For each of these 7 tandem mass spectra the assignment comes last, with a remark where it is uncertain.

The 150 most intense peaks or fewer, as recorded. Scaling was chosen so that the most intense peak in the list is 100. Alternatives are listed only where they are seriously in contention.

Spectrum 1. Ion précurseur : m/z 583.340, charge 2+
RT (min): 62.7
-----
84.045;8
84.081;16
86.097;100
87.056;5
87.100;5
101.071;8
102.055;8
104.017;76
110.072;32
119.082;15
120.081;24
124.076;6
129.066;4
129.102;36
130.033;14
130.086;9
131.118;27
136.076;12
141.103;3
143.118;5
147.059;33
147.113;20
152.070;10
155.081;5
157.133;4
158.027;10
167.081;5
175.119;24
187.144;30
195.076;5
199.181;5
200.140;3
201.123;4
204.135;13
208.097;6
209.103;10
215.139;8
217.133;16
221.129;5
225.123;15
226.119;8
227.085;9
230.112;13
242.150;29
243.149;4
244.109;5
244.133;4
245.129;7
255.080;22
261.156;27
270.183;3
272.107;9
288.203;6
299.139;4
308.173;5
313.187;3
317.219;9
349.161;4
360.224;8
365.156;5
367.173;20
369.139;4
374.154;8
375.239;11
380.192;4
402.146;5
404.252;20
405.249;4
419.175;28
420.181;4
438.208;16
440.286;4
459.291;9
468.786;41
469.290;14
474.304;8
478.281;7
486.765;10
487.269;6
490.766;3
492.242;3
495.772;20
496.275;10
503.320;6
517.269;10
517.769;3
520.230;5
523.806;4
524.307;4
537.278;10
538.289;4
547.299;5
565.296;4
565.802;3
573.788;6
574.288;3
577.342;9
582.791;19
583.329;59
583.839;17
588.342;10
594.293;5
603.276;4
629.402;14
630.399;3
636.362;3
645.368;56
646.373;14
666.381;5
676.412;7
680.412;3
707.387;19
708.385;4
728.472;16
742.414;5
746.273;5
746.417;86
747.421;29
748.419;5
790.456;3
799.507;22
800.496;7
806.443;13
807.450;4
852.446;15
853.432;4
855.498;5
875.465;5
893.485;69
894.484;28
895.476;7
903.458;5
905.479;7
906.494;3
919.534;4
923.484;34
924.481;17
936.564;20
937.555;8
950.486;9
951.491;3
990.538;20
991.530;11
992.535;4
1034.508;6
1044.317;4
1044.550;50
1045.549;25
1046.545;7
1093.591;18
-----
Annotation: y(1) = 147.113 | y(2) = 261.156 | y(3) = 360.224 | y(4) = 459.291 | y(6) = 629.402 | y(7) = 728.472 | y(8) = 799.507 | y(9) = 936.564 | y(9)++ = 468.786 | b(2) = 230.112 | b(3) = 367.173 | b(4) = 438.208 | b(5) = 537.278 | b(6) = 594.293 | b(7) = 707.387 | b(8) = 806.443 | y(1)-H2O = 129.102 | y(1)-NH3 = 130.086 | y(2)-NH3 = 244.133 | y(9)-NH3 = 919.534 | b(3)-H2O = 349.161 | internal VGI = 270.183 | internal HAV = 308.173 | internal VVN = 313.187 | imm Q-NH3 = 84.045 | imm K-NH3 = 84.081 | imm L/I = 86.097 | imm N = 87.056 | imm Q = 101.071 | imm H = 110.072 | imm L/I iso1 = 87.100 | y(9)++ iso1 = 469.290 | b(7) iso1 = 708.385 | b(8) iso1 = 807.450
Sequences that fit:
1. TQHAVGIVVNK: 0.99
Taxon: Homo sapiens

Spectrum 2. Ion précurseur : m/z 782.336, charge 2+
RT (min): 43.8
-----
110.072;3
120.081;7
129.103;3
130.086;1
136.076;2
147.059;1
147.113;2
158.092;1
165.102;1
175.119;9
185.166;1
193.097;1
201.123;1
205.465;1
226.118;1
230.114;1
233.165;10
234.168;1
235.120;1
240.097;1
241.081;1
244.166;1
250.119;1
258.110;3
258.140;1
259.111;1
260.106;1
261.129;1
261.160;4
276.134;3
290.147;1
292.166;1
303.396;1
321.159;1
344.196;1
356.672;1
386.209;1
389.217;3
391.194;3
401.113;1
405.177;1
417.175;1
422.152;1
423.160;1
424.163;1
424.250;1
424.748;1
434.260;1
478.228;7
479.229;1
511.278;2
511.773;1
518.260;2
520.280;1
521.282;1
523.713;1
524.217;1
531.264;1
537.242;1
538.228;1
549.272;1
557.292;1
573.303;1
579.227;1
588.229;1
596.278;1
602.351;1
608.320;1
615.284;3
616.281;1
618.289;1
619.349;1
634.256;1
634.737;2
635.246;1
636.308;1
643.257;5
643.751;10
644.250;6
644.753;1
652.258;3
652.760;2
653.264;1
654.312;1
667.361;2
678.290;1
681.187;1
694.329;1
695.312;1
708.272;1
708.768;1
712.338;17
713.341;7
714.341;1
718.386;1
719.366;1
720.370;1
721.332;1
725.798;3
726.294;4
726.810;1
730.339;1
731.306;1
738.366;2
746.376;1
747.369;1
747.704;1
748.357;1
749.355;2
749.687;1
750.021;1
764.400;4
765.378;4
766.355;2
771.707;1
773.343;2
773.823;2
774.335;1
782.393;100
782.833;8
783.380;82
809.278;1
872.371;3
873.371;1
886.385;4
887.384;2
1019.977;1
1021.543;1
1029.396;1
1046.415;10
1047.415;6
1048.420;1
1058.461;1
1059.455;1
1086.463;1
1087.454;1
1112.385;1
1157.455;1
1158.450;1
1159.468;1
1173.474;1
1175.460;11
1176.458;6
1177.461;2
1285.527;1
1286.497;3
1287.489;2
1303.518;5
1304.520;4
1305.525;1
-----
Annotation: y(1) = 175.119 | y(2) = 290.147 | y(3) = 391.194 | y(4) = 478.228 | y(5) = 615.284 | y(6) = 712.338 | y(6)++ = 356.672 | y(7) = 886.385 | y(8) = 1046.415 | y(8)++ = 523.713 | y(9) = 1175.460 | y(9)++ = 588.229 | y(10) = 1303.518 | y(10)++ = 652.258 | y(11)++ = 725.798 | b(2) = 261.160 | b(3) = 389.217 | b(4) = 518.260 | b(5) = 678.290 | b(8) = 1086.463 | b(9) = 1173.474 | y(1)-NH3 = 158.092 | y(6)-H2O = 694.329 | y(6)-NH3 = 695.312 | y(8)-NH3 = 1029.396 | y(9)-H2O = 1157.455 | y(9)-H2O++ = 579.227 | y(10)-NH3 = 1286.497 | y(10)-H2O++ = 643.257 | y(10)-NH3++ = 643.751 | a(2) = 233.165 | a(8) = 1058.461 | p-H2O++ = 773.343 | p-NH3++ = 773.823 | internal QE-CO = 230.114 | internal PH = 235.120 | internal QE-H2O = 240.097 | internal QE = 258.110 | internal FQ = 276.134 | internal FQE = 405.177 | internal PHSTD = 538.228 | imm H = 110.072 | imm F = 120.081 | a(2) iso1 = 234.168 | internal QE iso1 = 259.111 | y(4) iso1 = 479.229 | y(8)++ iso1 = 524.217 | y(10)-NH3++ iso1 = 644.250 | y(10)-NH3++ iso2 = 644.753 | y(10)++ iso1 = 652.760 | y(10)++ iso2 = 653.264 | y(6) iso1 = 713.341 | y(6) iso2 = 714.341 | y(11)++ iso1 = 726.294 | y(7) iso1 = 887.384 | y(8) iso1 = 1047.415 | y(8) iso2 = 1048.420 | a(8) iso1 = 1059.455 | y(9)-H2O iso1 = 1158.450 | y(9) iso1 = 1176.458 | y(9) iso2 = 1177.461 | y(10) iso1 = 1304.520 | y(10) iso2 = 1305.525
Sequences that fit:
1. LFQEC(cam)C(pam)PHSTDR: 0.90
Taxon: Homo sapiens

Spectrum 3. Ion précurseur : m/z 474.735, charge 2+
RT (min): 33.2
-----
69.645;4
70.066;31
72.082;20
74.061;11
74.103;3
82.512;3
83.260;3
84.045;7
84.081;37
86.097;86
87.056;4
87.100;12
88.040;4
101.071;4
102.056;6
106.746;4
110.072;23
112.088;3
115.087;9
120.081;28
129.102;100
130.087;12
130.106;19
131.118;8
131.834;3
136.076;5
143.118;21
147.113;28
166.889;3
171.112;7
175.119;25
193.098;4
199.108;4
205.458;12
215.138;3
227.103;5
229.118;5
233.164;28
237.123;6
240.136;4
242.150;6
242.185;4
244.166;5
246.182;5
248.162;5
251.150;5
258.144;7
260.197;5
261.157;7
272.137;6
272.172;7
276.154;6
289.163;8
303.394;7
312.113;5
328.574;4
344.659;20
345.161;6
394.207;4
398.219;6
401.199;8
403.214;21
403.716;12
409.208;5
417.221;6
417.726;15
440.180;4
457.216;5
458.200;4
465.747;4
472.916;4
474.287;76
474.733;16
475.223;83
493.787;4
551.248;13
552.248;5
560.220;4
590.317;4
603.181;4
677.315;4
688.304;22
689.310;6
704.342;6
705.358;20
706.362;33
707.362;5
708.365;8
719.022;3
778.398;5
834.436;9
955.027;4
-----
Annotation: y(1) = 147.113 | y(2) = 276.154 | y(4) = 551.248 | y(5) = 688.304 | y(5)++ = 344.659 | y(6)++ = 401.199 | b(2) = 261.157 | b(3) = 398.219 | y(1)-H2O = 129.102 | y(1)-NH3 = 130.087 | y(2)-H2O = 258.144 | a(2) = 233.164 | p++ = 474.733 | imm T = 74.061 | imm E-H2O = 84.045 | imm K-NH3 = 84.081 | imm L/I = 86.097 | imm E = 102.056 | imm H = 110.072 | imm F = 120.081 | imm L/I iso1 = 87.100 | y(1)-H2O iso1 = 130.106 | y(5)++ iso1 = 345.161 | y(4) iso1 = 552.248 | y(5) iso1 = 689.310
Sequences that fit:
1. FLHC(pam)TEK: 0.65
2. other: 0.35

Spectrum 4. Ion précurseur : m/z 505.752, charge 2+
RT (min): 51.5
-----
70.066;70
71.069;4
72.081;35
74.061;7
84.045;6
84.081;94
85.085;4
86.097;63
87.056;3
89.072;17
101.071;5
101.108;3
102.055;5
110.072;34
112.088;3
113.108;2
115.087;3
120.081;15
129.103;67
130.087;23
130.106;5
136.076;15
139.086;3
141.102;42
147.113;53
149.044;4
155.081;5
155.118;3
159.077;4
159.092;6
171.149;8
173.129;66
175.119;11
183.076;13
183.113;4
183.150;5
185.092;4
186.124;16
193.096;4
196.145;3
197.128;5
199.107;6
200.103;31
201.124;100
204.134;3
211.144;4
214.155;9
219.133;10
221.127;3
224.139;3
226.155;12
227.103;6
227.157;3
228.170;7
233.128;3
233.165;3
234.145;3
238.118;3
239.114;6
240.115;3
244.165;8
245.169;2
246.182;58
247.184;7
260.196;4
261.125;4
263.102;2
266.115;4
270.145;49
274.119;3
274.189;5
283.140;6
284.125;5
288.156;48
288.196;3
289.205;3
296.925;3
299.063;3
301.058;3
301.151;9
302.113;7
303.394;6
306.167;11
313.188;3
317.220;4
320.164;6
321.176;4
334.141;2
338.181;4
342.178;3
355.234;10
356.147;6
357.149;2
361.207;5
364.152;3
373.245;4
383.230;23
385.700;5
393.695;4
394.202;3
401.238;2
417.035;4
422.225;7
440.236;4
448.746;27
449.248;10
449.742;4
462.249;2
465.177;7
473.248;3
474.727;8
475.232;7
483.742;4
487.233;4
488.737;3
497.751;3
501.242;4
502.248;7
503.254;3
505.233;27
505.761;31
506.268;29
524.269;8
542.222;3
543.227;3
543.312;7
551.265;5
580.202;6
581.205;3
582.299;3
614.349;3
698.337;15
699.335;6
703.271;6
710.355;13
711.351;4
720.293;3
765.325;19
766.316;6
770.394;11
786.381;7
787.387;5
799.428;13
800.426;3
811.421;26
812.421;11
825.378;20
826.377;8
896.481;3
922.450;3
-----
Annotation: y(1) = 147.113 | y(2) = 246.182 | y(3) = 361.207 | y(4) = 524.269 | y(5) = 710.355 | y(6) = 825.378 | b(1) = 186.124 | b(2) = 301.151 | b(3) = 487.233 | b(5) = 765.325 | y(1)-H2O = 129.103 | y(1)-NH3 = 130.087 | y(2)-H2O = 228.170 | b(2)-H2O = 283.140 | b(2)-NH3 = 284.125 | internal DWY = 465.177 | internal DWYD = 580.202 | imm V = 72.081 | imm K-NH3 = 84.081 | imm K = 101.108 | imm Y = 136.076 | imm W = 159.092 | imm K-NH3 iso1 = 85.085 | y(1)-H2O iso1 = 130.106 | y(2) iso1 = 247.184 | internal DWYD iso1 = 581.205 | y(6) iso1 = 826.377
Sequences that fit:
1. (cam)-KDWYDVK: 0.75
2. K(cam)DWYDVK: 0.15
Taxon: Homo sapiens

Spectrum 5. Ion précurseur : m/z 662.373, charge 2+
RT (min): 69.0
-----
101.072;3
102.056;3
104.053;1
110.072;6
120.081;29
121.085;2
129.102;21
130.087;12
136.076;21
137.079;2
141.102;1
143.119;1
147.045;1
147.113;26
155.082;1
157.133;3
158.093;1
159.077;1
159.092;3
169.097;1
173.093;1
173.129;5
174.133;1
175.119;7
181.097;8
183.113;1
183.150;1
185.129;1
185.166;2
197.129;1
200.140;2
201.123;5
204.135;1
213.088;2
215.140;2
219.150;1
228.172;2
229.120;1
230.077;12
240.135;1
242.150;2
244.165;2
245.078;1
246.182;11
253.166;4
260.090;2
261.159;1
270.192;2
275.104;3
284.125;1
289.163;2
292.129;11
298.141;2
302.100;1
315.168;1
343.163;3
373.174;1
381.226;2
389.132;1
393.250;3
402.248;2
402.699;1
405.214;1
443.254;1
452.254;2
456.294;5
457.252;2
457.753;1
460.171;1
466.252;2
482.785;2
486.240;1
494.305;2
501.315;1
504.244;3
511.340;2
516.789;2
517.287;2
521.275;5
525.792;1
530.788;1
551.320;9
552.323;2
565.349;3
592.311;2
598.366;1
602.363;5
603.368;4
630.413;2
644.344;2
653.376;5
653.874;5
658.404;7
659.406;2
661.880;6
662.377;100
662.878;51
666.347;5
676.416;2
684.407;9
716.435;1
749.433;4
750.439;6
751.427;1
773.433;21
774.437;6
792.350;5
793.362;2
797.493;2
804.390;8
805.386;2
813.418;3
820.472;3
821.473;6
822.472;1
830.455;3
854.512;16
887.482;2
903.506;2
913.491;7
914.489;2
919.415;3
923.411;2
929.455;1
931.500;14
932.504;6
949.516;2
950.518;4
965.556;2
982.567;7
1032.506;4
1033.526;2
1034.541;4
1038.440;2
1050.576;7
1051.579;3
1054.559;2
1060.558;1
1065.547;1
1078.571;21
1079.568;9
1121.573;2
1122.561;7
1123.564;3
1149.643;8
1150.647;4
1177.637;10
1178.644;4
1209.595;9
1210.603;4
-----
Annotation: y(1) = 147.113 | y(2) = 246.182 | y(3) = 393.250 | y(5) = 551.320 | y(6) = 666.347 | y(7) = 813.418 | y(9) = 1054.559 | b(2) = 270.192 | b(4) = 511.340 | b(5) = 658.404 | b(6) = 773.433 | b(7) = 830.455 | b(8) = 931.500 | b(8)++ = 466.252 | b(9) = 1078.571 | b(10) = 1177.637 | y(1)-H2O = 129.102 | y(1)-NH3 = 130.087 | y(2)-H2O = 228.172 | b(2)-NH3 = 253.166 | b(3)-NH3 = 381.226 | b(8)-H2O = 913.491 | b(8)-H2O++ = 457.252 | b(9)-H2O = 1060.558 | b(9)-H2O++ = 530.788 | a(5) = 630.413 | a(8) = 903.506 | a(9) = 1050.576 | a(10) = 1149.643 | p-H2O++ = 653.376 | p++ = 662.377 | internal GT = 159.077 | internal QI = 242.150 | internal IF = 261.159 | internal GTFV = 405.214 | internal QIFN(deam) = 504.244 | imm Q = 101.072 | imm F = 120.081 | imm F iso1 = 121.085 | b(8)-H2O++ iso1 = 457.753 | y(5) iso1 = 552.323 | p-H2O++ iso1 = 653.874 | b(5) iso1 = 659.406 | p++ iso1 = 662.878 | b(6) iso1 = 774.437 | b(8)-H2O iso1 = 914.489 | b(8) iso1 = 932.504 | a(9) iso1 = 1051.579 | b(9) iso1 = 1079.568 | a(10) iso1 = 1150.647 | b(10) iso1 = 1178.644
Sequences that fit:
1. LRQIFN(deam)GTFVK: 0.99
Taxon: Homo sapiens

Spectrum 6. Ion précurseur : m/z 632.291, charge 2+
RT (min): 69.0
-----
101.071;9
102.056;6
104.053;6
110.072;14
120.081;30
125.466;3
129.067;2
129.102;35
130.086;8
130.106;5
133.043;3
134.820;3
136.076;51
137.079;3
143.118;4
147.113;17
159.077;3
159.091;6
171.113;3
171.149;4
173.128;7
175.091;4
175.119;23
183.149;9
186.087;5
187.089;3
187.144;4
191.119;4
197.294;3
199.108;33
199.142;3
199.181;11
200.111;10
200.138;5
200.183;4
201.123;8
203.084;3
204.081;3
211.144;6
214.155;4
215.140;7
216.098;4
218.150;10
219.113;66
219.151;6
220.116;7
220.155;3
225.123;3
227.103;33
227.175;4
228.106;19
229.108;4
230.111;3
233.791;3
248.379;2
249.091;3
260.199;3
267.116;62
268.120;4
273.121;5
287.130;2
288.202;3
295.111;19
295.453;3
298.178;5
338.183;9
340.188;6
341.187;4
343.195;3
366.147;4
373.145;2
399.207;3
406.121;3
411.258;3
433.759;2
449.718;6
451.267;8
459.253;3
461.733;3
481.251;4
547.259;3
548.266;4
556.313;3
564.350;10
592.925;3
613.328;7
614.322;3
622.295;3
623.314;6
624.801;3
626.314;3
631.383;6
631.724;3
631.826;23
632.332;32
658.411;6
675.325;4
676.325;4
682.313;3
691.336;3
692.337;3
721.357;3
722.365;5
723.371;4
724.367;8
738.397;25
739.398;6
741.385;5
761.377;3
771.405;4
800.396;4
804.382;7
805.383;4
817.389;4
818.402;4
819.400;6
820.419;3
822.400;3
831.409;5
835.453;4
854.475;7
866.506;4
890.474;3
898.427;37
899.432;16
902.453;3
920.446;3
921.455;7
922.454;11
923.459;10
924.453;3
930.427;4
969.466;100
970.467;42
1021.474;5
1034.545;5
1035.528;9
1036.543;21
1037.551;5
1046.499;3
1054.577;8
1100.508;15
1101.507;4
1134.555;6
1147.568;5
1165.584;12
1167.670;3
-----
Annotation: y(1) = 175.119 | y(2) = 338.183 | y(3) = 451.267 | y(4) = 564.350 | y(5) = 738.397 | y(6) = 898.427 | y(6)++ = 449.718 | y(7) = 969.466 | y(8) = 1100.508 | b(2) = 295.111 | b(3) = 366.147 | a(2) = 267.116 | internal AC(cam)C(pam) = 406.121 | imm M = 104.053 | imm C(cam) = 133.043 | imm Y = 136.076 | imm Y iso1 = 137.079 | a(2) iso1 = 268.120 | y(5) iso1 = 739.398 | y(6) iso1 = 899.432 | y(7) iso1 = 970.467 | y(8) iso1 = 1101.507
Sequences that fit:
1. YMAC(cam)C(pam)LLYR: 0.90

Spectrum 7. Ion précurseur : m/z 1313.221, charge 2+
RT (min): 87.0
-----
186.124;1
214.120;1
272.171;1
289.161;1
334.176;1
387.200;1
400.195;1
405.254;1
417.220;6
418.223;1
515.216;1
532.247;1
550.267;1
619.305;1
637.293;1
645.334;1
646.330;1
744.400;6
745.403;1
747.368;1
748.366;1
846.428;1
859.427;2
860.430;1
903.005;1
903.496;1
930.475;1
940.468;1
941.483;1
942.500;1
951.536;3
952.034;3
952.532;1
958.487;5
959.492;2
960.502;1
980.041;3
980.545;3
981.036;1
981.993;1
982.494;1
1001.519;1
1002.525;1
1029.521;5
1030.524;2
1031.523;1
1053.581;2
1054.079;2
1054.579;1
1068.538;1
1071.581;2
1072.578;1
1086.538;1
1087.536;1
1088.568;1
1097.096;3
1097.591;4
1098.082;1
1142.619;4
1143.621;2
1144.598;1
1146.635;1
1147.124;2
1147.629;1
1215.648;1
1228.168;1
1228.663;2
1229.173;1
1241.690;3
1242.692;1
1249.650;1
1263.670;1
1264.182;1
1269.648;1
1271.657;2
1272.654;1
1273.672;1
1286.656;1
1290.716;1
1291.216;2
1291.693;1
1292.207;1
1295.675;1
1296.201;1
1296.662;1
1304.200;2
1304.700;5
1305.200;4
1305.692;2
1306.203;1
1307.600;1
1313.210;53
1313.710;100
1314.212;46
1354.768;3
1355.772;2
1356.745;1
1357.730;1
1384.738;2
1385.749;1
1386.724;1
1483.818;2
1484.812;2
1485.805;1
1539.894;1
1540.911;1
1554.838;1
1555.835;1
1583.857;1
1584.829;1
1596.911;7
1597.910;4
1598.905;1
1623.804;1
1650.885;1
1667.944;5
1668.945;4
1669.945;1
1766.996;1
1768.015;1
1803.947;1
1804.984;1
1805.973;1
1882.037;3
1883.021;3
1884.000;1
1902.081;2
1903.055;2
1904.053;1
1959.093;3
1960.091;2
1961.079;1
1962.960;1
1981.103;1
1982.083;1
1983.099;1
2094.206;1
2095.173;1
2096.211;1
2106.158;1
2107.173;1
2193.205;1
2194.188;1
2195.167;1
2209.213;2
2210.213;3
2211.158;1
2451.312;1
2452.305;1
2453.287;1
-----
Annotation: y(2) = 289.161 | y(3) = 417.220 | y(4) = 532.247 | y(5) = 645.334 | y(6) = 744.400 | y(7) = 859.427 | y(9) = 1071.581 | y(10) = 1142.619 | y(11) = 1241.690 | y(12) = 1354.768 | y(13) = 1539.894 | y(14) = 1596.911 | y(16) = 1804.984 | y(16)++ = 903.005 | y(17) = 1902.081 | y(17)++ = 951.536 | y(18) = 1959.093 | y(18)++ = 980.041 | y(19) = 2106.158 | y(19)++ = 1053.581 | y(20) = 2193.205 | y(20)++ = 1097.096 | y(21)++ = 1146.635 | y(22)++ = 1228.168 | y(23)++ = 1263.670 | b(3) = 334.176 | b(9) = 958.487 | b(10) = 1029.521 | b(11) = 1086.538 | b(12) = 1271.657 | b(13) = 1384.738 | b(14) = 1483.818 | b(15) = 1554.838 | b(16) = 1667.944 | b(17) = 1766.996 | b(18) = 1882.037 | b(19) = 1981.103 | b(20) = 2094.206 | b(21) = 2209.213 | b(23) = 2451.312 | y(3)-NH3 = 400.195 | y(4)-NH3 = 515.216 | y(8)-NH3 = 941.483 | y(20)-NH3++ = 1088.568 | b(9)-H2O = 940.468 | b(11)-H2O = 1068.538 | b(16)-NH3 = 1650.885 | a(10) = 1001.519 | a(13) = 1356.745 | p-H2O++ = 1304.200 | p-NH3++ = 1304.700 | p++ = 1313.210 | y(3) iso1 = 418.223 | y(6) iso1 = 745.403 | y(7) iso1 = 860.430 | y(17)++ iso1 = 952.034 | y(17)++ iso2 = 952.532 | b(9) iso1 = 959.492 | b(9) iso2 = 960.502 | y(18)++ iso1 = 980.545 | a(10) iso1 = 1002.525 | b(10) iso1 = 1030.524 | b(10) iso2 = 1031.523 | y(19)++ iso1 = 1054.079 | y(19)++ iso2 = 1054.579 | y(9) iso1 = 1072.578 | b(11) iso1 = 1087.536 | y(20)++ iso1 = 1097.591 | y(10) iso1 = 1143.621 | y(22)++ iso1 = 1228.663 | y(22)++ iso2 = 1229.173 | y(11) iso1 = 1242.692 | y(23)++ iso1 = 1264.182 | b(12) iso1 = 1272.654 | p-NH3++ iso1 = 1305.200 | p-NH3++ iso2 = 1305.692 | p-NH3++ iso3 = 1306.203 | p++ iso1 = 1313.710 | p++ iso2 = 1314.212 | y(12) iso1 = 1355.772 | b(13) iso1 = 1385.749 | b(14) iso1 = 1484.812 | b(14) iso2 = 1485.805 | b(15) iso1 = 1555.835 | y(14) iso1 = 1597.910 | y(14) iso2 = 1598.905 | b(16) iso1 = 1668.945 | b(16) iso2 = 1669.945 | b(17) iso1 = 1768.015 | y(16) iso1 = 1805.973 | y(18) iso1 = 1960.091 | y(18) iso2 = 1961.079 | y(19) iso1 = 2107.173 | b(21) iso1 = 2210.213 | b(23) iso1 = 2452.305
Sequences that fit:
1. VAYVSFGPHAGK(cam)LVAIVDVIDQNR: 0.90
Taxon: Homo sapiens

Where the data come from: This one is from Homo sapiens. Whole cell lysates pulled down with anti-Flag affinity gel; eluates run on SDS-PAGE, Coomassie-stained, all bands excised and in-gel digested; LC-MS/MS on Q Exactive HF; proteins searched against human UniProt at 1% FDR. Conditions of this sample: material: cells; extract: anti-Flag immunoprecipitation. Peptides were produced with trypsin as the protease. The instrument was Q Exactive HF, and the fragmentation method was HCD.